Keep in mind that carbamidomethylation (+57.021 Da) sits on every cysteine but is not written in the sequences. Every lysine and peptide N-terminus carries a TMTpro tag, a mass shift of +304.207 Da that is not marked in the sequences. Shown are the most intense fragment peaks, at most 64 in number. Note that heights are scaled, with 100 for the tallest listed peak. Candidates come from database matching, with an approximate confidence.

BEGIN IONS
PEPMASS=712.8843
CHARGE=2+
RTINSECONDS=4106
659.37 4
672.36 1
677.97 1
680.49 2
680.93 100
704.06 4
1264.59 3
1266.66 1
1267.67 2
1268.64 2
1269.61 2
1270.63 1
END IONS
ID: GM[Oxidation]WLASVANR (prob. 60%)
Assignments:
704.06,precursor-H2O²⁺

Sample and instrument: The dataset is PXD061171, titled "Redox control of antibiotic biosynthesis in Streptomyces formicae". Sampled organism(s): Streptomyces formicae. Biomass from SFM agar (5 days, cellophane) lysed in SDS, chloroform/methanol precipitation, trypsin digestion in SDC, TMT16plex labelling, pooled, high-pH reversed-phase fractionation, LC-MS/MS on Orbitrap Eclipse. Sample details: material: whole-cell biomass; medium: SFM agar; time: 5 days growth. The protease here was trypsin. Fragmentation by CID; spectra measured on Orbitrap Eclipse. Low-resolution MS/MS; allow 0.5 m/z on fragment masses.